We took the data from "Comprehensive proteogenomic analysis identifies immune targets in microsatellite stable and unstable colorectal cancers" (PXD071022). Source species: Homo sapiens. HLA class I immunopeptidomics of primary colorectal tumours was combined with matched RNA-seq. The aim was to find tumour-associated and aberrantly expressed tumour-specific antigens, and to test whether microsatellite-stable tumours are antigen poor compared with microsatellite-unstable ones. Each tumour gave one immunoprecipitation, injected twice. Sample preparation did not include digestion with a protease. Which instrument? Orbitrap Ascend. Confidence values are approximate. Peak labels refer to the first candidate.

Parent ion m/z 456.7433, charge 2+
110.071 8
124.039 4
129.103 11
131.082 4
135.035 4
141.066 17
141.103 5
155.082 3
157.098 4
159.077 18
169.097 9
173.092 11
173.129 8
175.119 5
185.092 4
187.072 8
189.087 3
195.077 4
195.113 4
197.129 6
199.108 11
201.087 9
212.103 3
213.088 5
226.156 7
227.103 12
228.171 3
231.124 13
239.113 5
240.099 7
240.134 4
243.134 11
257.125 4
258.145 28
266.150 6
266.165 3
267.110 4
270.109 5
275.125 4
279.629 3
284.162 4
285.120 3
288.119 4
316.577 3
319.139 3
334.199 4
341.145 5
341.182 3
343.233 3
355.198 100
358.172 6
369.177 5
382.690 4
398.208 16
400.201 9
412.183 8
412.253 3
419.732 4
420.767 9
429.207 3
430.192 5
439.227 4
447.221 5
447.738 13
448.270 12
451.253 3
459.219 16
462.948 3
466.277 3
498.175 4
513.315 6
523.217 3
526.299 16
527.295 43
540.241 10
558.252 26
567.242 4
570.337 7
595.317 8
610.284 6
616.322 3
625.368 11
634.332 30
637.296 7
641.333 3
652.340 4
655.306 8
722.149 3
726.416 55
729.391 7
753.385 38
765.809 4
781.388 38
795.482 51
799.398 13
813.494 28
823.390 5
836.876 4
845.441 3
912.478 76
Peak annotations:
m/z 398.208: y3
m/z 526.299: y4
m/z 625.368: y5
m/z 726.416: y6
m/z 187.072: b2
m/z 288.119: b3
m/z 258.145: b5++
m/z 652.340: b6
m/z 781.388: b7
m/z 243.134: y2-H2O
m/z 355.198: y6-NH3++
m/z 270.109: b3-H2O
m/z 369.177: b4-H2O
m/z 634.332: b6-H2O
m/z 159.077: a2
m/z 753.385: a7
m/z 447.738: precursor-H2O++
m/z 912.478: precursor
m/z 466.277: internal TVKH
m/z 110.071: imm. H
Call: GETVKHEI 99%
Calculated monoisotopic mass: 911.4712 Da
Mass error: +0.9 ppm
Backbone bonds with an ion: 6 of 7
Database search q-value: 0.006
Protein: Protein CASC3 (CASC3, O15234)
Location: 340-347
Organism: Homo sapiens
Measured neutral mass: 911.472 Da
Order not fixed by the main ion series: G1-E2